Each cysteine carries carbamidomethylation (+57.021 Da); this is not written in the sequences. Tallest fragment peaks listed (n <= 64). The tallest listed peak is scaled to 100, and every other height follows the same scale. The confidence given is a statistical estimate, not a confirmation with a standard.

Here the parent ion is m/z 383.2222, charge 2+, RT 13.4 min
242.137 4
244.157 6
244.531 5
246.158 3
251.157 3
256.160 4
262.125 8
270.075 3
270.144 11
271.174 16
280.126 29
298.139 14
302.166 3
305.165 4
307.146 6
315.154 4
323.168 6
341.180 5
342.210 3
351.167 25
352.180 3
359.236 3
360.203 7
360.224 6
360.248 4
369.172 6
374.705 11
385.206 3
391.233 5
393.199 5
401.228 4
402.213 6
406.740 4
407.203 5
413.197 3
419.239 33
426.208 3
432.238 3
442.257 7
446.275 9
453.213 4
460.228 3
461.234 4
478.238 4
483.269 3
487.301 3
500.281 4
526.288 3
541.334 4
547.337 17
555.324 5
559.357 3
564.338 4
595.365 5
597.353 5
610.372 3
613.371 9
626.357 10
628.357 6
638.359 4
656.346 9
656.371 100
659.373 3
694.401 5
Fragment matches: y3 = 359.236 | y4 = 446.275 | y5 = 559.357 | b4 = 407.203 | b5 = 478.238 | y2-NH3 = 271.174 | y3-NH3 = 342.210 | y6-H2O = 610.372 | b3-H2O = 302.166 | b5-H2O = 460.228 | prec-NH3++ = 374.705
Potential peptides:
- HS(-18.01)LSALR (40%)
Observed mass: 764.430 Da

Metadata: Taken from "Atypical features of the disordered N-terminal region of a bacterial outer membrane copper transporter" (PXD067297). Sample from Caulobacter vibrioides NA1000. Experimental condition: strain: NA1000; medium: PYE. Proteolysis: trypsin. The spectra were recorded on timsTOF Pro.